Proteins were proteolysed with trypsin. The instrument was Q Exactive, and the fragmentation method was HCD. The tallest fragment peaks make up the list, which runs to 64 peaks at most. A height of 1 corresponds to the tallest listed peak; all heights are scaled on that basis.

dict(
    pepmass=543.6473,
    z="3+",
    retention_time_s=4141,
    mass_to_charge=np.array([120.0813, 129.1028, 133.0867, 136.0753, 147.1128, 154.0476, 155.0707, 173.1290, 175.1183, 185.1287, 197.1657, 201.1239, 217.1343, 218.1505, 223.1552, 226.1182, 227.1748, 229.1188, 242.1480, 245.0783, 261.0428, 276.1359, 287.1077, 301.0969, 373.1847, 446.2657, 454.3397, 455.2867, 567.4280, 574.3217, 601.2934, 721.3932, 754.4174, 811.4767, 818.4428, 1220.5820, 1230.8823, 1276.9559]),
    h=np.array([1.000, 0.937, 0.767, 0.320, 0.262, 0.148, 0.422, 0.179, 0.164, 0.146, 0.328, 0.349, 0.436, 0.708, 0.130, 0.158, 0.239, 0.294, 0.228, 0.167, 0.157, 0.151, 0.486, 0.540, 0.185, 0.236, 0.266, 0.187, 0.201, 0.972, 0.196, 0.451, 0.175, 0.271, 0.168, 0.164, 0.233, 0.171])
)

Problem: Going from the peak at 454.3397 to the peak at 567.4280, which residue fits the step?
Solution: The difference is 113.0883, which corresponds to leucine or isoleucine (L/I), residue mass 113.0841.

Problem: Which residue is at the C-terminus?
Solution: K, that is, lysine.

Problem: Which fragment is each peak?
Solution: {"y1 +K": 147.11, "y2 +A": 218.15, "y4 +LD": 446.27, "y6 +GA": 574.32, "y7 +F": 721.39, "y8 +P": 818.44, "b4": 454.34, "b5 +L": 567.43, "y1-H2O": 129.10, "y2-NH3": 201.12, "internal FGA": 276.14, "internal LLLD": 455.29, "F immonium": 120.08}

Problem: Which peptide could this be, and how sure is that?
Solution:
  KVLLLDEPFGALDAK (confident)

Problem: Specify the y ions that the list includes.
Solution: y1, y2, y4, y6, y7 and y8.

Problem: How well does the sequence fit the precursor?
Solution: Calc. m/z 543.6468, error +1.0 ppm.